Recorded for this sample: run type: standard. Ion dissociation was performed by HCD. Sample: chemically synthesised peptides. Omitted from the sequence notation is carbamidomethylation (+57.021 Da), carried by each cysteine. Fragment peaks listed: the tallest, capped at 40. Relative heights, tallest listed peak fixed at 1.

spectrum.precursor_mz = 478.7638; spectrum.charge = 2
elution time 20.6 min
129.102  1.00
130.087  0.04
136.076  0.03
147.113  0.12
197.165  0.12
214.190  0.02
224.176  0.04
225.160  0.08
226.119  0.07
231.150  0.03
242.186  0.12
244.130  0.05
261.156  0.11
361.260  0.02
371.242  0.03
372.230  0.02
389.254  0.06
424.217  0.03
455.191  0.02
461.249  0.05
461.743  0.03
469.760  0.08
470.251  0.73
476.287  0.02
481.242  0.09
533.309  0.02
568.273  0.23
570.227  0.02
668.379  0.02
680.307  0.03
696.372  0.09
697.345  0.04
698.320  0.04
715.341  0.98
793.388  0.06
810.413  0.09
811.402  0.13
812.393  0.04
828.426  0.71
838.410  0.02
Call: KLFSGYNK
Conf.: 0.99
PTMs: none
Molecular formula: C45H69N11O12
Theoretical neutral mass: 955.5127 Da
Share of listed intensity explained: 92%
Precursor neutral mass: 955.513 Da
Order not shown by the fragments: none
Fragment ions: 129.10 [y1-H2O], 130.09 [y1-NH3], 136.08 [imm. Y], 147.11 [y1], 214.19 [a2], 224.18 [b2-H2O], 225.16 [b2-NH3], 242.19 [b2], 244.13 [y2-NH3], 261.16 [y2], 361.26 [a3], 371.24 [b3-H2O], 372.23 [b3-NH3], 389.25 [b3], 424.22 [y3], 455.19 [internal-FSGY], 469.76 [parent-H2O++], 470.25 [parent-NH3++], 476.29 [b4], 481.24 [y4], 533.31 [b5], 568.27 [y5], 668.38 [a6], 696.37 [b6], 698.32 [y6-NH3], 715.34 [y6], 793.39 [b7-NH3], 810.41 [b7], 811.40 [y7-NH3], 828.43 [y7]